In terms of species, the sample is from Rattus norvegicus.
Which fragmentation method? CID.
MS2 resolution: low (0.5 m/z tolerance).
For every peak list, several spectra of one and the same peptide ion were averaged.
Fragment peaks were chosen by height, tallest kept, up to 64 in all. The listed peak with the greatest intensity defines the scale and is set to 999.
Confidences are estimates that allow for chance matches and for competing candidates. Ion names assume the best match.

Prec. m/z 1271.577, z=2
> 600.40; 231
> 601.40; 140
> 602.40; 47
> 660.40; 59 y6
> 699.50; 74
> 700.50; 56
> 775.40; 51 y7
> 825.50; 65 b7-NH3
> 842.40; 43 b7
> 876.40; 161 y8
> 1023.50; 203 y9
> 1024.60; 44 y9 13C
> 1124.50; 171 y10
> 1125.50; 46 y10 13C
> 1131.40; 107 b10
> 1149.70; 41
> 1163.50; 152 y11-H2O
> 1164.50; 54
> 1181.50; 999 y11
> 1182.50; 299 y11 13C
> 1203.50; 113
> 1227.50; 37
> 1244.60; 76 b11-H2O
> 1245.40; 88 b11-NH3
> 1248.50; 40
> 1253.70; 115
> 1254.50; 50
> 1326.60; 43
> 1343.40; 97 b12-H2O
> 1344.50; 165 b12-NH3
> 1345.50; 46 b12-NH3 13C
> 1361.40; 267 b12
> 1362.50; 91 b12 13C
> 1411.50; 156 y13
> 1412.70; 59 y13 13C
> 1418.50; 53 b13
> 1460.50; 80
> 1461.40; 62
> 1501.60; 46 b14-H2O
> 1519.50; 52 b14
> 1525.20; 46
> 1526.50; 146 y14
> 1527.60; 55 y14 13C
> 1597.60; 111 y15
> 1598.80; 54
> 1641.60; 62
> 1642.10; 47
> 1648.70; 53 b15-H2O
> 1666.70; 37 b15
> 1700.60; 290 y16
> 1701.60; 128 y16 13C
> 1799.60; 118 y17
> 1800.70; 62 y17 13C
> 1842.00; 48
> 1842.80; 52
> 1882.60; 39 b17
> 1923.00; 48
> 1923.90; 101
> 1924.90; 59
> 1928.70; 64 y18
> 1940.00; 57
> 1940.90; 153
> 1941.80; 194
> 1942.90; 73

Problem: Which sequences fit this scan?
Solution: LLSNWEVCADMVGTFTDTEDPAK (0.99)

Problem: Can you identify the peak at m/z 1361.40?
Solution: m/z 1361.40, ion b12, the first 12 residues (LLSNWEVCADMV), charge 1+.

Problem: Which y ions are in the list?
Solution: y6, y7, y8, y9, y10, y11, y13, y14, y15, y16, y17 and y18.

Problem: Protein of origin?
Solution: Retinol-binding protein 4 (Rbp4, P04916), residues 81 to 103.